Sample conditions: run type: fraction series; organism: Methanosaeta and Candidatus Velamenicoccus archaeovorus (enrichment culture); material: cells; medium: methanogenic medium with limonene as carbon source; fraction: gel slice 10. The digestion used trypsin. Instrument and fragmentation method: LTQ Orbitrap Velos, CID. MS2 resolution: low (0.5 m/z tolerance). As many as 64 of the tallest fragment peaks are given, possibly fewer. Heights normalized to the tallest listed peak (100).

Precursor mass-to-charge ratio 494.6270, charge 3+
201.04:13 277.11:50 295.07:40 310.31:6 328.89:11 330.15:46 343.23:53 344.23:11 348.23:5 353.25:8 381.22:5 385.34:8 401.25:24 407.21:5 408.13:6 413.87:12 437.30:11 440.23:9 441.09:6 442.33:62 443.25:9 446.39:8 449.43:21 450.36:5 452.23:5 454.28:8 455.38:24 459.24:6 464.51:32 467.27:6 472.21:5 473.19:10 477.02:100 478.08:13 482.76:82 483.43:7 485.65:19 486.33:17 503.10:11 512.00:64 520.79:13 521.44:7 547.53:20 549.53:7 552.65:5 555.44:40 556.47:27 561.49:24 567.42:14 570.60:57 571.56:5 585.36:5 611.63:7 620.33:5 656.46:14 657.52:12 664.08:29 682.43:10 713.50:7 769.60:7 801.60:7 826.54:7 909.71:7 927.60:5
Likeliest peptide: ELQTIQLTLVPAR 0.99
Modifications: none
Calculated monoisotopic mass: 1480.8613 Da
Precursor error: -1.5 ppm
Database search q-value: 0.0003
Marked peaks: {"y6^2": 328.89, "y3": 343.23, "b6-H2O^2": 348.23, "b3-H2O": 353.25, "y7^2": 385.34, "b7^2": 413.87, "y4": 442.33, "y4+i": 443.25, "y8^2": 449.43, "b4-H2O": 454.28, "b8-H2O^2 or b4-NH3": 455.38, "b8^2": 464.51, "b4": 472.21, "b9-H2O^2": 512.00, "b9^2": 520.79, "y10-H2O^2": 547.53, "y5": 555.44, "b10-H2O^2": 561.49, "b5-H2O": 567.42, "b10^2": 570.60, "b5": 585.36, "y11^2": 620.33, "y6": 656.46, "b6": 713.50, "y7": 769.60, "b7": 826.54, "b8": 927.60}